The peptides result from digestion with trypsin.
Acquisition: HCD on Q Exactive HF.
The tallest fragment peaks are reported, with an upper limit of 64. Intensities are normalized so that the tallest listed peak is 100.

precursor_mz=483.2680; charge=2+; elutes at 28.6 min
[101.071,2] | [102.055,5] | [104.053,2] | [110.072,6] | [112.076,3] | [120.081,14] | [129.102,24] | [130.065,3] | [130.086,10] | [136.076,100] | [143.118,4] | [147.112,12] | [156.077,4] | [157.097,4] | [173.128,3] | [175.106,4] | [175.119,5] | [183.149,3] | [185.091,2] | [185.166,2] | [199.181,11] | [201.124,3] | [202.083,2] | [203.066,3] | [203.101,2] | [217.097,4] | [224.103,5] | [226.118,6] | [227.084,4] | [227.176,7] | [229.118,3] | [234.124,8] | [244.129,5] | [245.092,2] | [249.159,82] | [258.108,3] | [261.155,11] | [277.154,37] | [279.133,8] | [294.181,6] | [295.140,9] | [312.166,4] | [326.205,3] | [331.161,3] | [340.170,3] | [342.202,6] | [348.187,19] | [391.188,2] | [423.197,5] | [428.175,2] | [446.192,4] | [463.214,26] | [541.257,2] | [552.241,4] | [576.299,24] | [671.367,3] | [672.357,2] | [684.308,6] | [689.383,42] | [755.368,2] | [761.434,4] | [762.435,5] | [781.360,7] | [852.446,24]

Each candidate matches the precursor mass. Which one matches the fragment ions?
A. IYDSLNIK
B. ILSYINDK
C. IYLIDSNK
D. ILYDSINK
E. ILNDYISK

IYLIDSNK, choice C.

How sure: 99%
Assigned peaks: 129.10 = y(1)-H2O, 130.09 = y(1)-NH3, 136.08 = immonium Y, 147.11 = y(1), 199.18 = LI-CO internal, 201.12 = ID-CO internal, 202.08 = SN internal, 203.07 = DS internal, 227.18 = LI internal, 229.12 = ID internal, 244.13 = y(2)-NH3, 249.16 = a(2), 261.16 = y(2), 277.15 = b(2), 331.16 = y(3)-NH3, 342.20 = LID internal, 348.19 = y(3), 446.19 = y(4)-NH3, 463.21 = y(4), 576.30 = y(5), 671.37 = y(6)-H2O, 672.36 = y(6)-NH3, 689.38 = y(6), 852.45 = y(7)